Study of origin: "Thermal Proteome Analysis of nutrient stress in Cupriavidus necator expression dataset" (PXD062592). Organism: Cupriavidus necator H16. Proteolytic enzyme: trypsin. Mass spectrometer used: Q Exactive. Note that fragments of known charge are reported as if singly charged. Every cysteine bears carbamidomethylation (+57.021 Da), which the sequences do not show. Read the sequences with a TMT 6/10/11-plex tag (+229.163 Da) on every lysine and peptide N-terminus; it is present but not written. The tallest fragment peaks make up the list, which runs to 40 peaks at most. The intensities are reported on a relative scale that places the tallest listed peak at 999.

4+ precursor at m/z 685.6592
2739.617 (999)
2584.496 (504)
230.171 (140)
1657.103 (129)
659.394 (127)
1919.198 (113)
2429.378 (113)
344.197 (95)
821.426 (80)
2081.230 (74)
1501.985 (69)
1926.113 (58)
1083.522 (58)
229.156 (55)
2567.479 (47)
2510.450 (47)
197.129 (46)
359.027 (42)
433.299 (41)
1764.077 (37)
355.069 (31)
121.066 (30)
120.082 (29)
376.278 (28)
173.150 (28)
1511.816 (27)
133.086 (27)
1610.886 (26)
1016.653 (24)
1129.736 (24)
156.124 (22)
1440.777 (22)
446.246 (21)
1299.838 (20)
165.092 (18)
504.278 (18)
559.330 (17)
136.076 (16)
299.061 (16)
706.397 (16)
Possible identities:
- DTLFDFDKAVLKPEGK [99%]
Monoisotopic mass: 2738.6030 Da
Precursor error: +1.7 ppm
Explained intensity: 60%
Backbone bonds with an ion: 12 of 15
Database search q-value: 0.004
Source protein: OmpA family protein (H16_A0788, Q0KDI6)
Position in protein: 99-114
Organism: Cupriavidus necator
Cleavage: one end was not made by the enzyme
Order not shown by the fragments: D1-T2, F6-D7, P13-E14
Explained peaks: 2739.62 p | 230.17 whole tag | 1657.10 y9 | 659.39 y4 | 1919.20 y11 | 821.43 b5 | 2081.23 b12 | 1083.52 b7 | 433.30 y2 | 120.08 imm(F) | 376.28 y1 | 1511.82 b9 | 1610.89 b10 | 1016.65 y5 | 1129.74 y6 | 1440.78 b8 | 446.25 b2 | 1299.84 y8 | 559.33 b3 | 706.40 b4